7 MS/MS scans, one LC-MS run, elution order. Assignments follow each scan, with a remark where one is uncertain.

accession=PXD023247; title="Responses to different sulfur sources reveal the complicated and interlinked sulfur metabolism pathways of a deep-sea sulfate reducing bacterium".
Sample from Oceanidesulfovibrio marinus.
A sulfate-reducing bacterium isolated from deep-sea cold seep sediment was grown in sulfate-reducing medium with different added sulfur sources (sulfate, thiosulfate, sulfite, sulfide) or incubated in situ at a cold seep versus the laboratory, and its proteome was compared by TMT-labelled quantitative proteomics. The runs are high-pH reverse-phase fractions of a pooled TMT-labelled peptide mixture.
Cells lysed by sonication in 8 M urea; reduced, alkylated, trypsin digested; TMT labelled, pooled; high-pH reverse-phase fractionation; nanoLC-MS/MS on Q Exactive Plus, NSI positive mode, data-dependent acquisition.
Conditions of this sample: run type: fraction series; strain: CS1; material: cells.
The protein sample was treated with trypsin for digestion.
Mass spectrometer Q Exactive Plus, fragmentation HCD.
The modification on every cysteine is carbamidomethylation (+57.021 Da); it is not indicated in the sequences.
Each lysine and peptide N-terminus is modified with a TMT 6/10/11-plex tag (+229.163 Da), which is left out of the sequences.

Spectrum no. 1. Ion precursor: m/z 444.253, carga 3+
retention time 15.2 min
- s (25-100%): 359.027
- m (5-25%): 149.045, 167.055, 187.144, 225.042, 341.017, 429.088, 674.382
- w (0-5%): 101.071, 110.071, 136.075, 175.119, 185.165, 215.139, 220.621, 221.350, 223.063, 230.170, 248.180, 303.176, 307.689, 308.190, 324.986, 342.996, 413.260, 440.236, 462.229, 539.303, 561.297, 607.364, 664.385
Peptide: LTYGQVHQR - 0.90
Organism: Oceanidesulfovibrio marinus
Ion assignments: 101.071 (imm. Q); 110.071 (imm. H); 136.075 (imm. Y); 175.119 (y(1)+); 220.621 (y(3)++); 230.170 (cleaved tag); 303.176 (y(2)+); 440.236 (y(3)+); 539.303 (y(4)+); 607.364 (b(3)+); 664.385 (b(4)+)

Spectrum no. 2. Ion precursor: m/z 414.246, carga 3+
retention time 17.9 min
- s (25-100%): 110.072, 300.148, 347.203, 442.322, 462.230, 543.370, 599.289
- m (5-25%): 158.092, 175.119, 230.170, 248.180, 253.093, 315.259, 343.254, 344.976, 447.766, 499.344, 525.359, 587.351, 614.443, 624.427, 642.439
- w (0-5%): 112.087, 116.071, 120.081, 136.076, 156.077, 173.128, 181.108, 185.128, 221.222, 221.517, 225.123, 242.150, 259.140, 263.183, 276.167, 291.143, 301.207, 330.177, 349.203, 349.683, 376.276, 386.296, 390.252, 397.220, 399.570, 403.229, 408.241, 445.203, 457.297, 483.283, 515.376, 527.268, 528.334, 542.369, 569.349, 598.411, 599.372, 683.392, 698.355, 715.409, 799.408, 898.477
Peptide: LVTVHDATR - 0.99
Ion assignments: 110.072 (imm. H); 112.087 (imm. R-NH3); 158.092 (y(1)-NH3+); 175.119 (y(1)+); 230.170 (cleaved tag); 253.093 (internal-HD); 259.140 (y(2)-NH3+); 276.167 (y(2)+); 291.143 (y(5)-H2O++); 300.148 (y(5)++); 315.259 (a(1)+); 330.177 (y(3)-NH3+); 343.254 (b(1)+); 347.203 (y(3)+); 349.683 (y(6)++); 390.252 (b(5)++); 408.241 (prec-H2O+++); 442.322 (b(2)+); 445.203 (y(4)-NH3+); 447.766 (b(6)++); 462.230 (y(4)+); 483.283 (b(7)++); 515.376 (a(3)+); 525.359 (b(3)-H2O+); 543.370 (b(3)+); 599.289 (y(5)+); 614.443 (a(4)+); 624.427 (b(4)-H2O+); 642.439 (b(4)+); 698.355 (y(6)+); 799.408 (y(7)+); 898.477 (y(8)+)

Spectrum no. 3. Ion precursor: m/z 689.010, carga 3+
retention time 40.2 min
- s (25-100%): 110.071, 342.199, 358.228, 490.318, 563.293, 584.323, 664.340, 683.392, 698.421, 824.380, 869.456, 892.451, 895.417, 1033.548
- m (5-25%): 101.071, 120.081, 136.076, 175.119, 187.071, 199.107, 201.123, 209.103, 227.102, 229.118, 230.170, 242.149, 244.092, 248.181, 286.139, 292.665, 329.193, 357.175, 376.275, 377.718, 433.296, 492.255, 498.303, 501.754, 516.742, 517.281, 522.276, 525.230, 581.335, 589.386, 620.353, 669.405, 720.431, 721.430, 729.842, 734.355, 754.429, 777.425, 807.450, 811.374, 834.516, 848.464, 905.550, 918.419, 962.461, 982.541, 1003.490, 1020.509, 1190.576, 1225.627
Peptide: YMANDAHPEYVAWLR - 0.90
Ion assignments: 110.071 (imm. H); 136.076 (imm. Y); 175.119 (y(1)+); 230.170 (cleaved tag); 516.742 (b(7)++); 517.281 (y(8)++); 807.450 (y(6)+); 824.380 (b(5)+); 895.417 (b(6)+); 1033.548 (y(8)+)

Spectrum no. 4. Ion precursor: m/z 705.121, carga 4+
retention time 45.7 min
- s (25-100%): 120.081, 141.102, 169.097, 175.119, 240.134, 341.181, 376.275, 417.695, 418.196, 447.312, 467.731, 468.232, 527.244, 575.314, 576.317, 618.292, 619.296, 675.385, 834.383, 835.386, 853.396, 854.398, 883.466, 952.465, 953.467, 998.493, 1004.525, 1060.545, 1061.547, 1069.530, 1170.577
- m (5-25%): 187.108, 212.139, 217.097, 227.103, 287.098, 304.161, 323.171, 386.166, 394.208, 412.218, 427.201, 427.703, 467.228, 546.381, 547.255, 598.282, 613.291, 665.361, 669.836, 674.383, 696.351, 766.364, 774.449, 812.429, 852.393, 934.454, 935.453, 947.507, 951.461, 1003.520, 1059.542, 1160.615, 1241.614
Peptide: GATYVSDSTASAYGISVDPDALAK - 0.60; or other - 0.40
Ion assignments: 376.275 (y(1)+); 447.312 (y(2)+)
Further peaks fit a co-eluting peptide: DSDAFSVVGGGDVVSAIER, charge 3, m/z 703.70; its peaks: 175.119 (y(1)+); 304.161 (y(2)+); 547.255 (b(3)+); 575.314 (y(5)+); 618.292 (b(4)+); 674.383 (y(6)+); 852.393 (b(6)+); 951.461 (b(7)+); 1059.542 (y(11)+)

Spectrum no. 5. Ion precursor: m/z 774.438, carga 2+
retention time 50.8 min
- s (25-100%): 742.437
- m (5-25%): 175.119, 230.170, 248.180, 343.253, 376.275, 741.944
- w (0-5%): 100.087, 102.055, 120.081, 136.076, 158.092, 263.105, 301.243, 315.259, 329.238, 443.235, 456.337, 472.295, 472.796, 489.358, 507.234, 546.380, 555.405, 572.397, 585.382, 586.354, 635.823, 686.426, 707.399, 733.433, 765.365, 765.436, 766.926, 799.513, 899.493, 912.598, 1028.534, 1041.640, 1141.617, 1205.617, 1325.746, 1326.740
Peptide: IIETLLEQGM[+15.9949]R - 0.99
Organism: Oceanidesulfovibrio marinus
Ion assignments: 102.055 (imm. E); 158.092 (y(1)-NH3+); 175.119 (y(1)+); 230.170 (cleaved tag); 315.259 (a(1)+); 343.253 (b(1)+); 443.235 (y(4)-CH4SO+); 456.337 (b(2)+); 507.234 (y(4)+); 585.382 (b(3)+); 686.426 (b(4)+); 742.437 (prec-CH4SO++); 765.436 (prec-H2O++); 799.513 (b(5)+); 899.493 (y(8)-CH4SO+); 912.598 (b(6)+); 1028.534 (y(9)-CH4SO+); 1041.640 (b(7)+); 1141.617 (y(10)-CH4SO+); 1205.617 (y(10)+)

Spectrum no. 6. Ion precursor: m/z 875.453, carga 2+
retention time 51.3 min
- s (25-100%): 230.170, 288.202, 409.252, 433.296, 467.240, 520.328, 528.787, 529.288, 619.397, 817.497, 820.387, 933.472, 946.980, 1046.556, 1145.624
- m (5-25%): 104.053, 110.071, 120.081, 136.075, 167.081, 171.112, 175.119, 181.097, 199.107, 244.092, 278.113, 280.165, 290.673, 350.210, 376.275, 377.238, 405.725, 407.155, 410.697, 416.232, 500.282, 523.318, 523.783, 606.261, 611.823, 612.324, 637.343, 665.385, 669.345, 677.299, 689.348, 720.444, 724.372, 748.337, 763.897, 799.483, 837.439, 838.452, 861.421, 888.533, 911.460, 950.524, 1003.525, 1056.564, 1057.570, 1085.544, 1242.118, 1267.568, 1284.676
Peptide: FYEMLGDMASK - 0.90
Organism: Oceanidesulfovibrio marinus
Ion assignments: 104.053 (imm. M); 120.081 (imm. F); 136.075 (imm. Y); 230.170 (cleaved tag); 376.275 (y(1)+); 377.238 (b(1)+); 665.385 (y(4)+); 669.345 (b(3)+); 837.439 (y(6)+); 950.524 (y(7)+)

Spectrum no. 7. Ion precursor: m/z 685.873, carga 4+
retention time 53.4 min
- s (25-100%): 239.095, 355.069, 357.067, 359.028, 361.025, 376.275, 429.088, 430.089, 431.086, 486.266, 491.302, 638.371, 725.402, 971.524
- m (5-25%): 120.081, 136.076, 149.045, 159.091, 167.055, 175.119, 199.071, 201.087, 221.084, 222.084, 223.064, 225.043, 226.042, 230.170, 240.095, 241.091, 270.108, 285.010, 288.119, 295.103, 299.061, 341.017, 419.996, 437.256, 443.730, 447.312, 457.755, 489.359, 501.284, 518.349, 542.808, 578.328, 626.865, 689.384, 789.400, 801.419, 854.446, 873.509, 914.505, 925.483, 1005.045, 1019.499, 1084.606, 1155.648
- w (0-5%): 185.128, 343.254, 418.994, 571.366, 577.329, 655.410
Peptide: GTPGFSGADLENLVNEAALHAAK - 0.90
Organism: Oceanidesulfovibrio marinus
Ion assignments: 120.081 (imm. F); 230.170 (cleaved tag); 376.275 (y(1)+); 447.312 (y(2)+); 518.349 (y(3)+); 577.329 (y(9)++); 626.865 (y(10)++); 655.410 (y(4)+); 689.384 (b(5)+); 1019.499 (b(9)+)